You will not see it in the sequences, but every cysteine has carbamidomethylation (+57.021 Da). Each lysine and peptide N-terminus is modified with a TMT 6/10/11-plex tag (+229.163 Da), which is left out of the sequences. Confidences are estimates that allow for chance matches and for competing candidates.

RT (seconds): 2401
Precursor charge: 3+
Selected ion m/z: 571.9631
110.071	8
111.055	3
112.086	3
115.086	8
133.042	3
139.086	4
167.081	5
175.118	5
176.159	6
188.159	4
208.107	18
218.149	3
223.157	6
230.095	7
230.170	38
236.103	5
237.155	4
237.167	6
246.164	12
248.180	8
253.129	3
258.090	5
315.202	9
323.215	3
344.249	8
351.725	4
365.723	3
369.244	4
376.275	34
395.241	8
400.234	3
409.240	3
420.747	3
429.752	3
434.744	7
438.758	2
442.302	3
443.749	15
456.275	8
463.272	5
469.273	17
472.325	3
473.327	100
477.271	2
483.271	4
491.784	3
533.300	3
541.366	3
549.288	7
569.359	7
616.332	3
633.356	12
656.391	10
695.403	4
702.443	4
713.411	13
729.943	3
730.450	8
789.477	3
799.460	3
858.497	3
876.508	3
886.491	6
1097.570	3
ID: RSLSGSS(+79.97)PCPK - 0.75; alternatively RSLSGS(+79.97)SPCPK - 0.25
Positional isomers that this scan does not fully resolve.
Taxon: Homo sapiens
Matched peaks (top candidate):
ion	m/z
y2	473.327
intact tag	230.170
y1	376.275
b7-H3PO4^2	443.749
b5-NH3	713.411
y3	633.356
b4-NH3	656.391
b2-NH3	456.275
int PC-CO	230.095
b3-NH3	569.359
b7-H3PO4	886.491
y2^2	237.167
int PC	258.090
b2^2	237.155
b5^2	365.723
b6-H2O	799.460
immonium R-NH3	112.086
b6^2	409.240
b6-H2O^2	400.234
y3-NH3	616.332
immonium C(cam)	133.042

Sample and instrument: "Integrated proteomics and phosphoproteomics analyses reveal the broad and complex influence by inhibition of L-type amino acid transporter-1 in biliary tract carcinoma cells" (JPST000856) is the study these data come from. The sample originates from Homo sapiens. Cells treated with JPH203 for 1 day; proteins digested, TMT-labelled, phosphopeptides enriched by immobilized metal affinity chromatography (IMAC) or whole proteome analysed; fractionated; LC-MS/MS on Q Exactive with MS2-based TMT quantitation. Recorded for this sample: strain: KKU-100; material: biliary tract cancer cells; extract: IMAC phosphopeptide enrichment. The protease here was trypsin. Acquisition instrument: Q Exactive.